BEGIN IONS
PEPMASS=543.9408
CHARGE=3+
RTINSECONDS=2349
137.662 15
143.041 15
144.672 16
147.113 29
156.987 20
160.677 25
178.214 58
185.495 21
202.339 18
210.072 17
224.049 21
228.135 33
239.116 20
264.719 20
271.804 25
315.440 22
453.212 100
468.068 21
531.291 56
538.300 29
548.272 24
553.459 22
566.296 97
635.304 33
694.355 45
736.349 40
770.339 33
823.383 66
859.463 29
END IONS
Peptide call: HTDVIQLSTSSANEK
Conf.: very strong
Other possibilities: none close
Modifications: none
Formula: C67H112N20O27
Intensity explained: 50%
Protein's organism: Plasmodium berghei
Measured neutral mass: 1628.801 Da
Residues the ladder does not order: H1-T2, D3-V4, S11-E14
Peaks accounted for: y1 (147.113) | b2 (239.116) | b4 (453.212) | a5 (538.300) | y5 (548.272) | b5 (566.296) | y6 (635.304) | b6 (694.355) | y7 (736.349) | y8 (823.383)

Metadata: The sample is from Plasmodium berghei ANKA. Recorded for this sample: strain: ANKA. Proteolysis: trypsin. Acquisition was done on Orbitrap Fusion Lumos.